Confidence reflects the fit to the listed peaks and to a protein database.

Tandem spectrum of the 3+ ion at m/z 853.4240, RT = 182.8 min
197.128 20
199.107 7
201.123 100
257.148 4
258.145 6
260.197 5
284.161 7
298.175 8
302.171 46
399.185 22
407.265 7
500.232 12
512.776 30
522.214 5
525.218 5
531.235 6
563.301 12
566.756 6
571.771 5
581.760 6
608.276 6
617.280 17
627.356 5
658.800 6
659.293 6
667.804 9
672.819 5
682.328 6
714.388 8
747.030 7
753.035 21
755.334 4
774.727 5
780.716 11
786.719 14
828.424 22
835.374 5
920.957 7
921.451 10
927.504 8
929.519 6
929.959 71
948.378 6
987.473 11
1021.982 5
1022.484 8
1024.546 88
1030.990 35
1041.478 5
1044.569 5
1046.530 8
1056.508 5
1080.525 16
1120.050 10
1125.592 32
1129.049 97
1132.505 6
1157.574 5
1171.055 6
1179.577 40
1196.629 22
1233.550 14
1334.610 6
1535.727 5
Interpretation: no reliable match
Neutral mass: 2557.250 Da

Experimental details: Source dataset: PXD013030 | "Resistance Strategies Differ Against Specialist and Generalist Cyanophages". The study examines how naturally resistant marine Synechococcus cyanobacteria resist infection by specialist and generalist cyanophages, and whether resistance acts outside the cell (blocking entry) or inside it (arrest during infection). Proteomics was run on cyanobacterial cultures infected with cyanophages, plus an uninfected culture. Sample conditions: organism: Synechococcus; treatment: cyanophage infection. The peptides result from digestion with trypsin. Spectra from Q Exactive, fragmentation method HCD.